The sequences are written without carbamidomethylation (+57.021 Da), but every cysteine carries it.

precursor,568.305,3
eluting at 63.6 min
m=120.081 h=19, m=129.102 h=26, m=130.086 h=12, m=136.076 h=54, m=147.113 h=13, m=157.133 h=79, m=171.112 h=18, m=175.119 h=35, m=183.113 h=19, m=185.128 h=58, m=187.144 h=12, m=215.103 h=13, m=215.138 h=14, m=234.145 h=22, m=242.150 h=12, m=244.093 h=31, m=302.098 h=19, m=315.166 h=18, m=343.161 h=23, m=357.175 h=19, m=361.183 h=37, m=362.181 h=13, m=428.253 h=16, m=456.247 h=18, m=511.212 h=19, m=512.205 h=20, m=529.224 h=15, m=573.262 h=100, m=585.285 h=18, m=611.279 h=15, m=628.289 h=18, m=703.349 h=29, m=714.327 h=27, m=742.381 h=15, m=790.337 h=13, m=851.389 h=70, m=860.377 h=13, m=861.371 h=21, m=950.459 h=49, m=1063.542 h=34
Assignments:
147.113	y1 +K
234.145	y2 +S
585.285	y5 +STY
714.327	y6 +E
851.389	y7 +H
950.459	y8 +V
1063.542	y9 +L
703.349	y13 2+
185.128	b2 +LA
129.102	y1-H2O
130.086	y1-NH3
157.133	a2
171.112	int LG
215.103	int DV
242.150	int ALG
244.093	int GAD
343.161	int GADV
357.175	int LGAD
136.076	Y immonium
Candidate peptides:
1. LALGADVLVHESTYSK [very strong]
Formula: C76H123N19O25; Theoretical neutral mass: 1701.8938 Da; Cleavages seen: 9 of 15; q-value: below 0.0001; Source protein: Ribonuclease Z (rnz, Q8DT90); Residues: 226-241; Neutral mass: 1701.893 Da; Stretches of unproven order: L1-A2, G4-V7, S12-Y14

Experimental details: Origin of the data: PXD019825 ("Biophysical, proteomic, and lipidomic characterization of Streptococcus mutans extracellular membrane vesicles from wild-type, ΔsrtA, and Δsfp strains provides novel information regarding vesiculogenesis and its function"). Derived from Streptococcus mutans serotype C. Sample conditions: material: cytoplasmic membrane; medium: Terleckyj defined medium; genotype: srtA deletion. For digestion, trypsin was used. MS instrument: Q Exactive HF.